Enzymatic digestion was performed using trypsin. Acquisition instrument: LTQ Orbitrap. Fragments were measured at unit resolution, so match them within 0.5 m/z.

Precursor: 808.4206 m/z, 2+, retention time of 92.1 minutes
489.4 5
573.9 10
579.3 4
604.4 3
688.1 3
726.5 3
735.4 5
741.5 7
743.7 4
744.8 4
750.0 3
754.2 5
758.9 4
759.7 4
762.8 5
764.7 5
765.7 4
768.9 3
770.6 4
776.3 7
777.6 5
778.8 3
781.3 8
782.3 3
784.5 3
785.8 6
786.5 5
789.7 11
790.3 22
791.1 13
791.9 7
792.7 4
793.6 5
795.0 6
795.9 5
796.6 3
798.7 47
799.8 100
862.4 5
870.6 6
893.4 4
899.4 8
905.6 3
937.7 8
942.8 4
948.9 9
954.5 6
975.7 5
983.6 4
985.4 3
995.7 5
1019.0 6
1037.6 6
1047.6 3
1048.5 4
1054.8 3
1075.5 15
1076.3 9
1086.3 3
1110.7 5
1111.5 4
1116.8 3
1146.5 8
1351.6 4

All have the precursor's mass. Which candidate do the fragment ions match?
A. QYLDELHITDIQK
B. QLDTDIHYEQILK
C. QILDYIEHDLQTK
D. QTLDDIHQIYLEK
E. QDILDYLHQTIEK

C = QILDYIEHDLQTK. Matched b and y fragment ions: 5 for A, 4 for B, 10 for C, 3 for D and 4 for E.

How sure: very high, 99%
Annotation: [(489.4, "y4"), (573.9, "y9(2+)"), (604.4, "y5"), (741.5, "y6"), (799.8, "precursor-18(2+)"), (870.6, "y7"), (983.6, "y8"), (995.7, "b8-17"), (1110.7, "b9-17"), (1111.5, "b9-17 isotope"), (1146.5, "y9")]